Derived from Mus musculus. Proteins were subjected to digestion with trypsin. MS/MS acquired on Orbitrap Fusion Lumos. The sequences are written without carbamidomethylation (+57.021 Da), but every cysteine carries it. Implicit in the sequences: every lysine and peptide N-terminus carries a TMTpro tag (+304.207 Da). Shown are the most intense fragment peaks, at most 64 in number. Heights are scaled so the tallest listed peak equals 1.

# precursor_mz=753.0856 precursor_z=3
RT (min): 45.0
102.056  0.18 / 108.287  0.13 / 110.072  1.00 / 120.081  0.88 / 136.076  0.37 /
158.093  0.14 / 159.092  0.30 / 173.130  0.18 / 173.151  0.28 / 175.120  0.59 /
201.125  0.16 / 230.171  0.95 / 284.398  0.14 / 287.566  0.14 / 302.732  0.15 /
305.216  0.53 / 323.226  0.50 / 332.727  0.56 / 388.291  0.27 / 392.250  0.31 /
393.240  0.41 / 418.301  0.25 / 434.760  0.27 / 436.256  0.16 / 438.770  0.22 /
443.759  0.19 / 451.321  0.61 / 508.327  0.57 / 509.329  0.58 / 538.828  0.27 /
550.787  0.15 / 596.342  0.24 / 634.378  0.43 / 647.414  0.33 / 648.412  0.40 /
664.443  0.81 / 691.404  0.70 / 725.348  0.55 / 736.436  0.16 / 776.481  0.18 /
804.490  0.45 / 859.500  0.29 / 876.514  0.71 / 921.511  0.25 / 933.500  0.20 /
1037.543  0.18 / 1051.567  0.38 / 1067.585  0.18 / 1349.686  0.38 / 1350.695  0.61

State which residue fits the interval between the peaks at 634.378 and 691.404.
Here the gap is 57.026, a match for glycine (G) with its residue mass of 57.021.

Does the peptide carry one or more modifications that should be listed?
Nope.

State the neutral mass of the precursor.
It is 2256.235 Da, since (m/z − 1.00728) × 3 gives that value.

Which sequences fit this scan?
SLEGIFDDTVPDGKR, very strong, 99%

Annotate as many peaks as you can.
102.056: immonium E, 120.081: immonium F, 158.093: y(1)-NH3, 175.120: y(1), 305.216: whole tag, 332.727: y(3)++, 392.250: b(1), 438.770: y(5)++, 538.828: y(7)++, 596.342: y(8)++, 634.378: b(3), 647.414: y(3)-NH3, 664.443: y(3), 691.404: b(4), 804.490: b(5), 859.500: y(5)-NH3, 876.514: y(5), 933.500: y(14)++

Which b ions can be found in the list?
b1, b3, b4 and b5.

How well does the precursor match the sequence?
The expected m/z is 753.0822, making the error +4.5 ppm.